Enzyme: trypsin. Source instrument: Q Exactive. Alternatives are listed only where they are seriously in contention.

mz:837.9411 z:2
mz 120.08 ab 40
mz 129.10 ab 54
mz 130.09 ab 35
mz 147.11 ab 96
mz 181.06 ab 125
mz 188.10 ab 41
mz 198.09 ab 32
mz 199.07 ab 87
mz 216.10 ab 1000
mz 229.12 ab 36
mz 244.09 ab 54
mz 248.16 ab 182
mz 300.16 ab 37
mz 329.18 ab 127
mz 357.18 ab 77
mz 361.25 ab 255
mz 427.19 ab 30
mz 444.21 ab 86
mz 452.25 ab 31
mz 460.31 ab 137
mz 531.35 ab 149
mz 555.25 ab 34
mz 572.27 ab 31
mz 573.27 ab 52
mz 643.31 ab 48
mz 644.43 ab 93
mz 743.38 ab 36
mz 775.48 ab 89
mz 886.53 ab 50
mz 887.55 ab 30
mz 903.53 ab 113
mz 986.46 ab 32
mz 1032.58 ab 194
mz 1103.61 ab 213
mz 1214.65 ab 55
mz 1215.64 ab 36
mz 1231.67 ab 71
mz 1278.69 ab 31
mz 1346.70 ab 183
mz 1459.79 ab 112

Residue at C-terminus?
Lysine, symbol K.

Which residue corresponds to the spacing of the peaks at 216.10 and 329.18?
A difference of 113.08 is observed; it matches leucine or isoleucine (L/I), residue mass 113.08.

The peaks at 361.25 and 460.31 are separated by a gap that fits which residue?
That is a gap of 99.06, so it matches valine (V) (residue mass 99.07).

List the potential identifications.
SQLDQAEQMLAVLTK (secure, 99%)

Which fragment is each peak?
129.10 y1-18, 130.09 y1-17, 147.11 y1, 188.10 a2, 198.09 b2-18, 199.07 b2-17, 216.10 b2, 229.12 internal LD, 244.09 internal DQ, 248.16 y2, 329.18 b3, 357.18 internal QLD, 361.25 y3, 427.19 b4-17, 444.21 b4, 460.31 y4, 531.35 y5, 572.27 b5, 643.31 b6, 644.43 y6, 775.48 y7, 903.53 y8, 1032.58 y9, 1103.61 y10, 1214.65 y11-17, 1215.64 y11-17 M+1, 1231.67 y11, 1346.70 y12, 1459.79 y13

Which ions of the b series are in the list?
b2, b3, b4, b5 and b6.

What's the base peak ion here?
What appears at m/z 216.10 is b2, namely the first 2 residues (SQ), charge 1+.

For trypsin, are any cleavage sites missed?
No.

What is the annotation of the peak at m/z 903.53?
It is y8 at m/z 903.53: the last 8 residues (QMLAVLTK), charge 1+.